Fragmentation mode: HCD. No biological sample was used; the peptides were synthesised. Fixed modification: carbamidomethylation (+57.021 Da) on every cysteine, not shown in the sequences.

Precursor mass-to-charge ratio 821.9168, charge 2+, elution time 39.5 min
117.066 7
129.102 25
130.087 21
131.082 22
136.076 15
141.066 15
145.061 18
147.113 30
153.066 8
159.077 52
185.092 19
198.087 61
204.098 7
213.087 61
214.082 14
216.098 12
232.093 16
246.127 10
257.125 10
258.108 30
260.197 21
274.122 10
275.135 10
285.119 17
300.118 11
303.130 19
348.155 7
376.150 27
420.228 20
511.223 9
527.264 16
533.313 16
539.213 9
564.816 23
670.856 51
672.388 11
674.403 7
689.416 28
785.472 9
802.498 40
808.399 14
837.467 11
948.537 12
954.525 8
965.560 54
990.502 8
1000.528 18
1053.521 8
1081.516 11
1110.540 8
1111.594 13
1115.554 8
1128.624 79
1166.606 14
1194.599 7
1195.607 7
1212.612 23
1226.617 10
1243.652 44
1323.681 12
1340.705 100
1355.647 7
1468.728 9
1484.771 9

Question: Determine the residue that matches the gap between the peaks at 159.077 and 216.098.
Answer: With a residue mass of 57.021, glycine (G) matches the gap of 57.021.

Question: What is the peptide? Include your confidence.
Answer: ASGSPDYYLRLCLK (confidence 99%)

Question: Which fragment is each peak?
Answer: 117.066: int(SG-28), 129.102: y1-18, 130.087: y1-17, 131.082: a2, 136.076: Imm-Y, 141.066: b2-18, 145.061: int(SG), 147.113: y1, 159.077: b2, 185.092: int(SP), 198.087: b3-18, 213.087: int(PD), 214.082: int(SGS-18), 216.098: b3, 232.093: int(SGS), 246.127: int(LC-28), 260.197: y2, 274.122: int(LC), 275.135: a4, 285.119: b4-18, 300.118: int(SPD), 303.130: b4, 376.150: int(PDY), 420.228: y3, 533.313: y4, 539.213: int(PDYY), 564.816: y8(2+), 670.856: y10(2+), 672.388: y5-17, 689.416: y5, 785.472: y6-17, 802.498: y6, 808.399: int(PDYYLR), 948.537: y7-17, 965.560: y7, 1111.594: y8-17, 1128.624: y8, 1226.617: y9-17, 1243.652: y9, 1323.681: y10-17, 1340.705: y10, 1484.771: y12

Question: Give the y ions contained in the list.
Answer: y1, y2, y3, y4, y5, y6, y7, y8, y9, y10 and y12.